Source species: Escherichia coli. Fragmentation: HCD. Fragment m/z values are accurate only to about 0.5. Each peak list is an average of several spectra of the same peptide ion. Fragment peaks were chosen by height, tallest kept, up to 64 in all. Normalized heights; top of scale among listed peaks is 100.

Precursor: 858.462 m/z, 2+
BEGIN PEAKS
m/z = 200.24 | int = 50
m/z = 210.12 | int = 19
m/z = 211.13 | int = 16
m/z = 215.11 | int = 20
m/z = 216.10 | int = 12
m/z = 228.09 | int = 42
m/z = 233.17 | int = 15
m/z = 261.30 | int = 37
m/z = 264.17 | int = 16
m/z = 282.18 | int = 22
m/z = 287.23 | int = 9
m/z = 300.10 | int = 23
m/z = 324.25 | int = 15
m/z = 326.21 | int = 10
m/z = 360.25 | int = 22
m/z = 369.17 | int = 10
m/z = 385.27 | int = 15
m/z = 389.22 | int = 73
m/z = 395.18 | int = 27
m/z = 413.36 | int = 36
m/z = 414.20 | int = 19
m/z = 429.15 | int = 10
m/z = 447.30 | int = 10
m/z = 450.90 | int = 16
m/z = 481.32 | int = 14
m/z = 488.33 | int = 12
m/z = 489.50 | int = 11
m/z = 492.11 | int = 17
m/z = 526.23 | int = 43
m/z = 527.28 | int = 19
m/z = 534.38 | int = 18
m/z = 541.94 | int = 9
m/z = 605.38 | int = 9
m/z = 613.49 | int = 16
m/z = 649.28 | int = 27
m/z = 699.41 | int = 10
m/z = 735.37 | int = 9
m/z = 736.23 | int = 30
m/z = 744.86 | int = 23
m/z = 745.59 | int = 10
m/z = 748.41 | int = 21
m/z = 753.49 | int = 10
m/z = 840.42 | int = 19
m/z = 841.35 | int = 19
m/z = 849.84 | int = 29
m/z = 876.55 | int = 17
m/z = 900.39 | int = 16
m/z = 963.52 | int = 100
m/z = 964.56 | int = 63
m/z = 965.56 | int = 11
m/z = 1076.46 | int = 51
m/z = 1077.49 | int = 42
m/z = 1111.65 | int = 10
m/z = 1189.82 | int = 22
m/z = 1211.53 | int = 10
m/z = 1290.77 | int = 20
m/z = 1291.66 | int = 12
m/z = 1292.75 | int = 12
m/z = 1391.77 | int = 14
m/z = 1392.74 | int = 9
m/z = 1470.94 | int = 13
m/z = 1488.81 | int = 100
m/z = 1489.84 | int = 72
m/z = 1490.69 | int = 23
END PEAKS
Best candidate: QVPTTLLSQVDSSVGGK
Match confidence: secure
Competing matches: nothing close
Modified residues: none
Formula: C73H126N20O27
Monoisotopic mass: 1714.9101 Da
Bonds covered: 13 of 16
Protein: 3-dehydroquinate synthase (aroB, P07639)
Protein positions: 126-142
Protein's organism: Escherichia coli
Residues whose order the peaks leave open: Q1-V2, G15-K17
Fragment assignments:
ion	m/z
y10+	963.52
y15+	1488.81
y15+ iso1	1489.84
y10+ iso1	964.56
y11+	1076.46
a2+	200.24
b2+	228.09
y11+ iso1	1077.49
y3+	261.30
y7+	649.28
y15++	744.86
y4+	360.25
y12+	1189.82
y8+	748.41
y13+	1290.77
b8+	840.42
b2-H2O+	210.12
y6+	534.38
y9+	876.55
y14+	1391.77
y13+ iso1	1291.66
y5+	447.30
b7+	753.49
b7-H2O+	735.37
y14+ iso1	1392.74